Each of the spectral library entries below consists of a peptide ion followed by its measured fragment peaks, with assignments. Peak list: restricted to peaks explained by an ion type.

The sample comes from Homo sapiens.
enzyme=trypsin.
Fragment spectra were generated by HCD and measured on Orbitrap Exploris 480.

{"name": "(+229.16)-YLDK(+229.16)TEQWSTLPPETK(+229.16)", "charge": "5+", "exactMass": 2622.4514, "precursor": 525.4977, "msms": [[159.092, 1.00, "immonium W"], [195.113, 0.10, "internal-PP"], [227.102, 0.08, "internal-PE"], [230.170, 0.58, "cleaved tag"], [324.155, 0.11, "internal-PPE"], [343.208, 0.21, "y4-H2O 2+"], [352.211, 0.30, "y4 2+"], [376.276, 0.61, "y1"], [391.733, 0.30, "y5-H2O 2+"], [393.233, 0.25, "b1"], [400.739, 0.81, "y5 2+"], [477.323, 0.85, "y2"], [489.803, 0.59, "b4 2+"], [506.321, 0.19, "b2"], [531.321, 0.25, "b5-H2O 2+"], [540.329, 0.50, "b5 2+"], [588.355, 0.25, "y3-H2O"], [589.338, 0.18, "y3-NH3"], [604.850, 0.87, "b6 2+"], [606.363, 0.33, "y3"], [621.344, 0.37, "b3"], [659.876, 0.07, "b7-H2O 2+"], [668.879, 0.84, "b7 2+"], [685.407, 0.29, "y4-H2O"], [703.417, 0.61, "y4"], [761.920, 0.11, "b8 2+"], [782.454, 0.23, "y5-H2O"], [800.469, 0.41, "y5"], [805.441, 0.08, "b9 2+"], [846.951, 0.13, "b10-H2O 2+"], [847.457, 0.20, "b10-H2O 2+ isotope"]]}
Est. probability: 0.99

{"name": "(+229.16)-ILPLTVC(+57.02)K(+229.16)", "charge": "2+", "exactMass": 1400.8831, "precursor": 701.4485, "msms": [[133.043, 0.03, "immonium C(cam)"], [183.149, 0.05, "internal-LP-CO"], [211.144, 0.06, "internal-LP"], [230.170, 0.89, "cleaved tag"], [294.182, 0.05, "internal-PLT-H2O"], [312.191, 0.05, "internal-PLT"], [315.259, 0.42, "a1"], [343.254, 0.83, "b1"], [376.275, 0.18, "y1"], [428.344, 0.12, "a2"], [456.338, 0.64, "b2"], [473.784, 0.03, "y6 2+"], [530.322, 0.02, "y7 2+"], [536.306, 0.39, "y2"], [553.392, 0.02, "b3"], [635.375, 0.21, "y3"], [638.483, 0.03, "a4"], [666.476, 0.09, "b4"], [736.421, 0.29, "y4"], [749.513, 0.03, "b5-H2O"], [767.522, 0.11, "b5"], [848.576, 0.03, "b6-H2O"], [849.504, 0.13, "y5"], [866.591, 0.05, "b6"], [928.549, 0.04, "y6-H2O"], [946.558, 1.00, "y6"], [1026.620, 0.02, "b7"], [1059.642, 0.30, "y7"]]}
Est. probability: 0.99

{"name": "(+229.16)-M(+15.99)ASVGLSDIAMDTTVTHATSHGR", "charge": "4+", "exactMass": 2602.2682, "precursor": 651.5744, "msms": [[110.071, 0.60, "immonium H"], [143.118, 0.16, "internal-GL-CO"], [171.113, 0.09, "internal-GL"], [175.120, 0.09, "y1"], [201.123, 0.19, "internal-LS"], [229.117, 0.07, "internal-DI"], [230.170, 0.32, "cleaved tag"], [239.114, 0.13, "internal-TH"], [247.074, 0.07, "internal-MD"], [316.149, 0.11, "internal-LSD"], [318.111, 0.06, "internal-AMD"], [369.199, 0.06, "y3"], [377.205, 0.07, "b1"], [383.192, 0.10, "y7 2+"], [433.714, 0.09, "y8 2+"], [448.241, 0.08, "b2"], [456.232, 0.09, "y4"], [471.277, 0.09, "b3-CH4SO"], [535.275, 0.27, "b3"], [557.279, 0.23, "y5"], [570.344, 0.09, "b4-CH4SO"], [584.295, 0.15, "y11 2+"], [627.366, 0.27, "b5-CH4SO"], [628.309, 0.35, "y6"], [634.343, 0.27, "b4"], [641.809, 0.12, "y12 2+"], [691.364, 1.00, "b5"], [707.329, 0.15, "y13 2+"], [742.849, 0.16, "y14 2+"], [765.374, 0.41, "y7"], [804.451, 0.14, "b6"], [849.400, 0.07, "y8-NH3"], [866.422, 0.63, "y8"], [942.510, 0.24, "b8-CH4SO"], [965.491, 0.21, "y9"], [1006.507, 0.38, "b8"], [1066.542, 0.15, "y10"], [1167.588, 0.12, "y11"], [1282.612, 0.15, "y12"]]}
Est. probability: 0.99

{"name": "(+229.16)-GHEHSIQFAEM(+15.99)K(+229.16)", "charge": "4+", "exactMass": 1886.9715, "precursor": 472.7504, "msms": [[110.071, 0.68, "immonium H"], [120.081, 0.64, "immonium F"], [230.170, 1.00, "cleaved tag"], [345.679, 0.31, "b4 2+"], [376.276, 0.82, "y1"], [380.190, 0.52, "b5-H2O 2+"], [389.195, 0.64, "b5 2+"], [424.251, 0.11, "b2"], [436.732, 0.22, "b6-H2O 2+"], [445.734, 0.19, "b6 2+"], [459.314, 0.32, "y2-CH4SO"], [500.762, 0.07, "b7-H2O 2+"], [509.767, 0.66, "b7 2+"], [523.310, 0.15, "y2"], [553.292, 0.27, "b3"], [583.302, 0.13, "b8 2+"], [588.356, 0.27, "y3-CH4SO"], [652.355, 0.10, "y3"], [690.355, 0.10, "b4"], [777.390, 0.06, "b5"]]}
Est. probability: 0.99